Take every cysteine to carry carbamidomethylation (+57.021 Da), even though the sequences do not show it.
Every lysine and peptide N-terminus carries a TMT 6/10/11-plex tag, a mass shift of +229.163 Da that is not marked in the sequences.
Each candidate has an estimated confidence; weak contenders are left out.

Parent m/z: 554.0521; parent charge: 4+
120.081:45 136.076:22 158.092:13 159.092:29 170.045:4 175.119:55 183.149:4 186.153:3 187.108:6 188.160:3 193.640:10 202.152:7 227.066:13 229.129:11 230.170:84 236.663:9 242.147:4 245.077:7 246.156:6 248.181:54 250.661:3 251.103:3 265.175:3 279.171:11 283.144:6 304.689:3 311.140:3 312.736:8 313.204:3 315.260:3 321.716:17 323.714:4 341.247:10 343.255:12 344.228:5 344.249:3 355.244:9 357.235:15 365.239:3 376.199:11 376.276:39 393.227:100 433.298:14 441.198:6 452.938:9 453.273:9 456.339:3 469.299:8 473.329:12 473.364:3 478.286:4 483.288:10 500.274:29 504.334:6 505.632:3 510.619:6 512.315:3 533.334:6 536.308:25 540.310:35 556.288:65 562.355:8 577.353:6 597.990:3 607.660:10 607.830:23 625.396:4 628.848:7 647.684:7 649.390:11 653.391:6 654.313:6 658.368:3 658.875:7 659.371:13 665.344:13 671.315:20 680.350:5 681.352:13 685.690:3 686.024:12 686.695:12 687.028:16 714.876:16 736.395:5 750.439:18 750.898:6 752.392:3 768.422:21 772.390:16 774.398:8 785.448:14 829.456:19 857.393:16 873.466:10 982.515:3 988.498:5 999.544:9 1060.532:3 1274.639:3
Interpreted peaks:
175.12,y(1) +R
246.16,y(2) +A
393.23,y(3) +F
556.29,y(4) +Y
671.32,y(5) +D
857.39,y(6) +W
607.83,y(7)++ +K
665.34,y(8)++ +D
714.88,y(9)++ +V
772.39,y(10)++ +D
193.64,b(1)++ +R
250.66,b(2)++ +N
279.17,b(3)++ +G
785.45,b(5) +ID
999.54,b(7) +VD
500.27,b(7)++
452.94,b(8)+++ +K
829.46,b(10)++ +WD
607.66,b(11)+++ +Y
158.09,y(1)-NH3
229.13,y(2)-NH3
376.20,y(3)-NH3
483.29,b(2)-NH3
242.15,b(2)-NH3++
540.31,b(3)-NH3
653.39,b(4)-NH3
768.42,b(5)-NH3
982.52,b(7)-NH3
283.14,internal YF-CO
311.14,internal YF
659.37,internal DKW
774.40,internal DKWD
120.08,imm F
136.08,imm Y
159.09,imm W
230.17,tag ion
453.27,b(8)+++ 13C
Matches:
- RNGIDVDKWDYFAR 99%
PTMs: only the fixed ones | Elemental formula: C95[13C]8H155N25[15N]2O27 | Monoisotopic mass: 2212.1795 Da | Error: -0.1 ppm | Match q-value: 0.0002 | Taxon: Homo sapiens | Order taken from the database: none

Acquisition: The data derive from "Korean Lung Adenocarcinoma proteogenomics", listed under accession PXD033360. The material is from Homo sapiens. Sample conditions: material: lung tissue; clinical group: never-smoker lung adenocarcinoma without EGFR or ALK alteration; extract: tryptic peptides, high-pH reversed-phase fraction, global proteome; fraction: 4. Protease for the digest: trypsin. Acquisition: HCD on Q Exactive.